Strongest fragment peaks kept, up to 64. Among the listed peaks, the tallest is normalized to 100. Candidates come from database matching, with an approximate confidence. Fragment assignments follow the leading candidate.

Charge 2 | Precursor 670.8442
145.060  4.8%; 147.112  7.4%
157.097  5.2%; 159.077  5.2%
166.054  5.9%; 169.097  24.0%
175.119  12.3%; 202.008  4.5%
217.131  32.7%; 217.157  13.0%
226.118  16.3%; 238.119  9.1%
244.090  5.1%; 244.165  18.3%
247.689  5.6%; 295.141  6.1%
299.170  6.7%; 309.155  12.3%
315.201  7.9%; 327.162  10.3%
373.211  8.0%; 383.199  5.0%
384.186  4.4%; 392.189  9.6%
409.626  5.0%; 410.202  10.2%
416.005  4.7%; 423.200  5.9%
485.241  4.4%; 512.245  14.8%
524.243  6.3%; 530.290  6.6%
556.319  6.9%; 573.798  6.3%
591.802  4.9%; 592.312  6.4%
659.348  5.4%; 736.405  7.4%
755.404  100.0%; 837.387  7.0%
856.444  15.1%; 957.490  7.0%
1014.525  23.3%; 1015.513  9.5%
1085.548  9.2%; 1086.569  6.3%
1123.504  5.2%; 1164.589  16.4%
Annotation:
| m/z | ion |
|---|---|
| 147.112 | y1 |
| 159.077 | b2 |
| 169.097 | int(PA) |
| 226.118 | int(PAG) |
| 238.119 | b3-H2O |
| 244.165 | y2 |
| 299.170 | a4 |
| 309.155 | b4-H2O |
| 315.201 | y3 |
| 327.162 | b4 |
| 384.186 | b5 |
| 485.241 | b6 |
| 512.245 | int(PGASQA) |
| 530.290 | y5 |
| 591.802 | y13^2 |
| 755.404 | y8 |
| 856.444 | y9 |
| 957.490 | y10 |
| 1014.525 | y11 |
| 1085.548 | y12 |
| 1164.589 | y13-H2O |
Peptide call: GTPAGTTPGASQAPK - 99%
Modified residues: none | Error: +0.5 ppm | Bond coverage: 10 of 14 | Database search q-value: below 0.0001 | Taxon: Homo sapiens | Neutral mass: 1339.674 Da

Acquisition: Organism of origin: Homo sapiens. The sample: material: cells; extract: streptavidin pull-down of biotinylated proteins. Protease used: trypsin. The spectra were recorded on Q Exactive HF. Fragment m/z values are singly charged equivalents where a charge could be assigned, and as recorded otherwise.